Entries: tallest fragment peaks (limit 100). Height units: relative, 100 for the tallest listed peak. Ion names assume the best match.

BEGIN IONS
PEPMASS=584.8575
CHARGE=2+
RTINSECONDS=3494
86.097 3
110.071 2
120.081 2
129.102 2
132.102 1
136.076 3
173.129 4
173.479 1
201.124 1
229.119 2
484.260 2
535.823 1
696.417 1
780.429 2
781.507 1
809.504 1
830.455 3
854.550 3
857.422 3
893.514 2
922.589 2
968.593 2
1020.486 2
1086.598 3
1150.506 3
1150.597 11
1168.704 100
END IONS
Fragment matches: y7 (854.550); y8 (968.593); b2 (201.124); b6 (696.417); b7 (809.504); b8 (922.589); y2-H2O (229.119); a2 (173.129); a7 (781.507); parent (1168.704); imm L/I (86.097)
Top candidate: SLNPRKLIEV
Conf.: probable
Other candidates: -
Modifications: none; Theoretical neutral mass: 1167.6976 Da; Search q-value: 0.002; Protein: Glycylpeptide N-tetradecanoyltransferase 1 (NMT1, P30419); Taxon: Homo sapiens

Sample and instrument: Source organism: Homo sapiens. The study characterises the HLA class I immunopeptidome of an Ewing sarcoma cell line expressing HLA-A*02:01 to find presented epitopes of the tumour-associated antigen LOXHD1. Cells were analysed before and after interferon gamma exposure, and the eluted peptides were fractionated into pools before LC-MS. Conditions of this sample: run type: fraction series; strain: SK-N-MC expressing HLA-A*02:01; material: cells; health: Ewing sarcoma; treatment: untreated; extract: HLA class I peptides (bb7.2 immunoprecipitation); fraction: 3. Was there a digestion step? No, the peptides were measured without protease treatment. Recorded on Orbitrap Fusion.